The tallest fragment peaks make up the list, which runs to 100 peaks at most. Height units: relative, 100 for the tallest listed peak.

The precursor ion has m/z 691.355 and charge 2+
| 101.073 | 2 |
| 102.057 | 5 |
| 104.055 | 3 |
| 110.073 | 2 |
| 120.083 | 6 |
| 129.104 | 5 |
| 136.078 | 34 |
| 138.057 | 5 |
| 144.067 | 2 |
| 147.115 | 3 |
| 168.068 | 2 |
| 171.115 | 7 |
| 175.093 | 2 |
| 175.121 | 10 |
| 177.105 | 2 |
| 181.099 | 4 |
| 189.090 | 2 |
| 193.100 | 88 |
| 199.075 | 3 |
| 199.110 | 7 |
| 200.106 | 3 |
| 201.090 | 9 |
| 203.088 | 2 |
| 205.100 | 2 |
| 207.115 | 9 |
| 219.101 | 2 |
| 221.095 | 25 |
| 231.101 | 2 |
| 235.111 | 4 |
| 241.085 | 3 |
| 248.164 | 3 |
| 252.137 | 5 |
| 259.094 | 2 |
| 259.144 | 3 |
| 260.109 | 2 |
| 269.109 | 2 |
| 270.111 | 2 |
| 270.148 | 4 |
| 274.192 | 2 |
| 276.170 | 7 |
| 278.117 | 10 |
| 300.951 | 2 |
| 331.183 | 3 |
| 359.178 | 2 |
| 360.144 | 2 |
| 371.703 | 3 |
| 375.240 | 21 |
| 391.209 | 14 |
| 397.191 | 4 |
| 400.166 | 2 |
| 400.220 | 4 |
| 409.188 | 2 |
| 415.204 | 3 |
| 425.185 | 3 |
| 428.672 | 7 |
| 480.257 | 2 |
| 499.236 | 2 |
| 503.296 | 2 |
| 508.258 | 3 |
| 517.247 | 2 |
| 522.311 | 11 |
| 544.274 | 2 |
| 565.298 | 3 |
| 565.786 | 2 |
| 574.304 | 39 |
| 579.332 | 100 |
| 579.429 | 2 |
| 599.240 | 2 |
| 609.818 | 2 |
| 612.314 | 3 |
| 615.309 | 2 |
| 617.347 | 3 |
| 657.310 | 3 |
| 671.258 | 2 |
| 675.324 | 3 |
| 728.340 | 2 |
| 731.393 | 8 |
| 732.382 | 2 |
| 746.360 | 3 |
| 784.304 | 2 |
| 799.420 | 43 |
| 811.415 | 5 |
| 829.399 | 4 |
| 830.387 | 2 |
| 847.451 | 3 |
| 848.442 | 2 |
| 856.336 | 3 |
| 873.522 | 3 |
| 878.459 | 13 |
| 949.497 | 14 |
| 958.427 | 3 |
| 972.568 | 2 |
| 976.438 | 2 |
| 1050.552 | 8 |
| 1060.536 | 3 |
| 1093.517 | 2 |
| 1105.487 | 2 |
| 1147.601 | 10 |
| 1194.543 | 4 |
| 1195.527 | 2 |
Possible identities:
- YAPTAFNNQTVR (confidence 99%)
Modifications: none
Elemental formula: C61H92N18O19
Monoisotopic mass: 1380.6786 Da
Matched intensity: 29%
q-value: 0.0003
Precursor neutral mass: 1380.695 Da
Labelled peaks: 101.073 imm. Q | 120.083 imm. F | 136.078 imm. Y | 175.121 y1 | 207.115 a2 | 235.111 b2 | 252.137 APT-18 internal | 270.148 APT internal | 274.192 y2 | 375.240 y3 | 415.204 b4-18 | 503.296 y4 | 565.298 y10-18^2 | 565.786 y10-17^2 | 574.304 y10^2 | 609.818 y11^2 | 617.347 y5 | 731.393 y6 | 878.459 y7 | 949.497 y8 | 1050.552 y9 | 1147.601 y10

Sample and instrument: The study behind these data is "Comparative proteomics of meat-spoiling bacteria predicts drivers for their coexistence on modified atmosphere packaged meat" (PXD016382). The sample: material: bacterial cells; medium: meat simulation medium; time: exponential growth phase. The protease here was trypsin. Measured on Q Exactive HF-X (HCD).